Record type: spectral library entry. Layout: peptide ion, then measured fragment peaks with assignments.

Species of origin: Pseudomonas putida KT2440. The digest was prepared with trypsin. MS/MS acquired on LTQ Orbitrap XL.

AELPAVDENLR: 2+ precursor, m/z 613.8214
86.097 <756> imm. L/I
110.071 <38>
129.102 <339>
136.076 <37>
141.102 <85> internal-PA-CO
147.112 <74>
169.097 <233> internal-PA
173.091 <217> a_2+
173.129 <34>
175.119 <151> y_1+
201.087 <1000> b_2+
210.024 <245>
234.144 <70>
253.093 <507>
457.240 <992> y_8++
556.741 <35>
646.310 <150> y_5+
728.433 <73>
745.383 <332> y_6+
816.419 <289> y_7+
913.472 <999> y_8+
975.448 <96>
Estimated confidence: near certain, 99%

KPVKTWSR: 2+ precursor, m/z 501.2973
70.066 <69> imm. P
72.081 <261> imm. V
84.081 <1000> imm. K-NH3
86.097 <70>
129.102 <803>
147.112 <39>
175.119 <326> y_1+
394.717 <261>
437.249 <660> y_7++
452.228 <245>
485.249 <78>
492.293 <286> p-H2O++
492.788 <358> p-NH3++
549.280 <127> y_4+
660.332 <202>
677.370 <201> y_5+
776.437 <118> y_6+
873.488 <418> y_7+
Estimated confidence: near certain, 99%

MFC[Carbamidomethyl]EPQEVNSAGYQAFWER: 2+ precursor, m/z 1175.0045
175.118 <53> y_1+
279.116 <90> b_2+
290.079 <104> internal-C[Carbamidomethyl]E
355.160 <157> internal-EPQ
439.146 <201> b_3+
454.230 <114> internal-PQEV
490.239 <181> y_3+
521.083 <387>
637.310 <43> y_4+
708.352 <43> y_5+
836.411 <90> y_6+
891.417 <358> y_15++
1056.490 <336> y_8+
1127.528 <142> y_9+
1214.563 <224> y_10+
1238.697 <50>
1328.594 <679> y_11+
1427.678 <293> y_12+
1548.771 <618>
1556.711 <157> y_13+
1781.829 <1000> y_15+
Estimated confidence: near certain, 99%

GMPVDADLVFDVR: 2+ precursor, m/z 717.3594
113.071 <211>
120.081 <537> imm. F
129.102 <157>
136.076 <161>
159.091 <113>
161.075 <74> a_2+
169.133 <1000> internal-PV-CO
175.119 <166> y_1+
197.129 <522> internal-PV
217.137 <119>
274.187 <728> y_2+
312.155 <304> internal-PVD
498.220 <75> internal-PVDAD
536.281 <116> y_4+
611.295 <35>
623.327 <425> y_11++
635.352 <114> y_5+
678.336 <84>
741.366 <31>
748.434 <91> y_6+
863.459 <153> y_7+
891.393 <70>
934.504 <196> y_8+
1024.447 <64>
1049.527 <824> y_9+
1148.589 <150> y_10+
1245.653 <145> y_11+
Estimated confidence: near certain, 99%